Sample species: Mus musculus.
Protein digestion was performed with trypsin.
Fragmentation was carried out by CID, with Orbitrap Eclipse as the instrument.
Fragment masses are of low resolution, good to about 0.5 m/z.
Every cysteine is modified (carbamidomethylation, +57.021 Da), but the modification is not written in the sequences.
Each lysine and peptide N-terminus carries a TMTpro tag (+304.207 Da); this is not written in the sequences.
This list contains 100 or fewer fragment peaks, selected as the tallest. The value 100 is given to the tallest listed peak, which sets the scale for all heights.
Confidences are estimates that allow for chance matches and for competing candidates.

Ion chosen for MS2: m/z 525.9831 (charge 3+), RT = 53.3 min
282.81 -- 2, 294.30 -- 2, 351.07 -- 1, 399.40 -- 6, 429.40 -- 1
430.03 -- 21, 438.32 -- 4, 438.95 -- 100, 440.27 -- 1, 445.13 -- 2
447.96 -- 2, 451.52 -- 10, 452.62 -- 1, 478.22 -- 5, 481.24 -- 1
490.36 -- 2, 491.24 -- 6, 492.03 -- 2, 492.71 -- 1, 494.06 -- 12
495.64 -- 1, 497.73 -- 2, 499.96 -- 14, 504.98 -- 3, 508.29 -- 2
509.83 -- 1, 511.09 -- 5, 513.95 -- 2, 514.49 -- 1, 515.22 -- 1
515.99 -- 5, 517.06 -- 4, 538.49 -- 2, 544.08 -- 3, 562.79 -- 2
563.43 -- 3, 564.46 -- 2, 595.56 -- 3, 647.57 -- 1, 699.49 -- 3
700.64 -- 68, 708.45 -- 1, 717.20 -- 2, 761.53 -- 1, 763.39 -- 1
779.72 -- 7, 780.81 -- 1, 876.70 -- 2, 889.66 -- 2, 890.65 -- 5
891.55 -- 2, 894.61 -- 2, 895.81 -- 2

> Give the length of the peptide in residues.
11 residues in total.

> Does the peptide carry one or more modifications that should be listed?
No, nothing to report.

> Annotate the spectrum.
y1 +K 451.52, y2 +S 538.49, y3 +G 595.56, y6++ +PPS 438.95, y8++ +PL 544.08, b3 +GGA 490.36, b5 +PL 700.64, b6++ +P 399.40, b10++ 563.43, y6-H2O++ 430.03, b9-H2O++ 511.09, y1 13C 452.62

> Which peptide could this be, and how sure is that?
GGAPLPPSGSK 0.99